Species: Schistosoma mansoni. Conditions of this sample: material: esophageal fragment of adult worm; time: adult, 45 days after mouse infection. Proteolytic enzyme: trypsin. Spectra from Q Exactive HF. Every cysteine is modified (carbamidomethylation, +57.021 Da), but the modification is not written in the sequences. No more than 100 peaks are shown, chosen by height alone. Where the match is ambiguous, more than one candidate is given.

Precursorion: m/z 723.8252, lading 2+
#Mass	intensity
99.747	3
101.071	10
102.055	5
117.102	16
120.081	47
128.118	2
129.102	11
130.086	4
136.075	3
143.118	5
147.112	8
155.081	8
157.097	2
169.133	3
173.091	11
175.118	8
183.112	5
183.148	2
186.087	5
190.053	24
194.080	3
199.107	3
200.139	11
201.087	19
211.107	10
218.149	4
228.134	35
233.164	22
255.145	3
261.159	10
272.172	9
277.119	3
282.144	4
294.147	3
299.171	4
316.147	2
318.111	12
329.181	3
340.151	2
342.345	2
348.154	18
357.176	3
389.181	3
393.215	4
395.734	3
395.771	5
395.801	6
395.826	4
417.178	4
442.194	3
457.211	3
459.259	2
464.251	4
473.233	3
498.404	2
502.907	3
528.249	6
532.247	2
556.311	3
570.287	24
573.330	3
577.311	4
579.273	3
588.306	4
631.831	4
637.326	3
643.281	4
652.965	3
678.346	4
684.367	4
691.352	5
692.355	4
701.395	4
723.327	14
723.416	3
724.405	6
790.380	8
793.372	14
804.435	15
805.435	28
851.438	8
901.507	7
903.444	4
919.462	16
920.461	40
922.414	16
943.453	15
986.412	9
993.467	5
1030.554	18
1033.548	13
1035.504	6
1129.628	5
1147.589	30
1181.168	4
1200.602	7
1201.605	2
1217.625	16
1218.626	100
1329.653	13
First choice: AEFIEDVDAYM[Oxidation]K
Match confidence: 99%
Other possibilities: none
Chemical formula: C64H95N13O23S
Calculated monoisotopic mass: 1445.6384 Da
Precursor error: -1.8 ppm
Matched intensity: 22%
Backbone bonds with an ion: 8 of 11
Source protein: Prefoldin subunit 3 (G4VDV2)
Order not fixed by the main ion series: A1-E2, E5-V7
Fragment matches: 147.112 = y1; 294.147 = y2; 457.211 = y3; 528.249 = y4; 643.281 = y5; 986.412 = y8; 201.087 = b2; 348.154 = b3; 129.102 = y1-H2O; 130.086 = y1-NH3; 277.119 = y2-NH3; 393.215 = y3-CH4SO; 464.251 = y4-CH4SO; 579.273 = y5-CH4SO; 678.346 = y6-CH4SO; 793.372 = y7-CH4SO; 922.414 = y8-CH4SO; 1035.504 = y9-CH4SO; 173.091 = a2; 102.055 = imm. E; 120.081 = imm. F; 136.075 = imm. Y